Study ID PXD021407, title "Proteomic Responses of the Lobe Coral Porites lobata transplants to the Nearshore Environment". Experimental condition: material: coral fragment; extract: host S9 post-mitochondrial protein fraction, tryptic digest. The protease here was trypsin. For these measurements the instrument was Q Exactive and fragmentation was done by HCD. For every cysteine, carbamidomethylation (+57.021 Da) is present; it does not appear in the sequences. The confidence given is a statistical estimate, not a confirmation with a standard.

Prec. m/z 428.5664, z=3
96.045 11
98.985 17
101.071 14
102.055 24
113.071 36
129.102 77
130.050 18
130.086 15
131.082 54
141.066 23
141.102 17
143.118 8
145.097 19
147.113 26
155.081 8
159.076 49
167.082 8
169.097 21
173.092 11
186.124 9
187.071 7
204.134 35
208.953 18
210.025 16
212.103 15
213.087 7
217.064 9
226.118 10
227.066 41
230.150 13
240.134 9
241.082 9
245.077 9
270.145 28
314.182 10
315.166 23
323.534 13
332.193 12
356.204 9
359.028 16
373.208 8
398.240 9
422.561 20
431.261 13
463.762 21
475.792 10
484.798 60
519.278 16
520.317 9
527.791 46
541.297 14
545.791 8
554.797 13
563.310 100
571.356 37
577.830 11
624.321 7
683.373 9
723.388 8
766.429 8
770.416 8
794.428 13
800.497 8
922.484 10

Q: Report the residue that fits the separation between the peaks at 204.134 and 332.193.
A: Here the gap is 128.059, a match for glutamine (Q) with its residue mass of 128.059.

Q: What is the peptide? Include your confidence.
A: GTAQRPNGAVQGK 0.99

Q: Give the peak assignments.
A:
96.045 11 none
98.985 17 none
101.071 14 immonium Q
102.055 24 none
113.071 36 none
129.102 77 y1-H2O
130.050 18 none
130.086 15 y1-NH3
131.082 54 a2
141.066 23 b2-H2O
141.102 17 none
143.118 8 none
145.097 19 none
147.113 26 y1
155.081 8 none
159.076 49 b2
167.082 8 none
169.097 21 none
173.092 11 none
186.124 9 y2-H2O
187.071 7 none
204.134 35 y2
208.953 18 none
210.025 16 none
212.103 15 b3-H2O
213.087 7 none
217.064 9 none
226.118 10 none
227.066 41 none
230.150 13 none
240.134 9 none
241.082 9 none
245.077 9 none
270.145 28 none
314.182 10 y3-H2O
315.166 23 y3-NH3
323.534 13 none
332.193 12 y3
356.204 9 int AQR
359.028 16 none
373.208 8 none
398.240 9 none
422.561 20 prec-H2O^3
431.261 13 y4
463.762 21 y9^2
475.792 10 none
484.798 60 none
519.278 16 y10-NH3^2
520.317 9 none
527.791 46 y10^2
541.297 14 none
545.791 8 none
554.797 13 y11-NH3^2
563.310 100 y11^2
571.356 37 none
577.830 11 none
624.321 7 none
683.373 9 none
723.388 8 none
766.429 8 none
770.416 8 y8
794.428 13 none
800.497 8 none
922.484 10 none

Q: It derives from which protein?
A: Rab5 (PLOB_00015161, A0ABN8R4R0), residues 5 to 17.

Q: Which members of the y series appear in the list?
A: y1, y2, y3, y4, y8, y9, y10 and y11.

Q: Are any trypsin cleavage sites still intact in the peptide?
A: Missed cleavages: none.

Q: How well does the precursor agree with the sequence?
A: Taking 428.5653 as the calculated m/z, the error equals +2.5 ppm.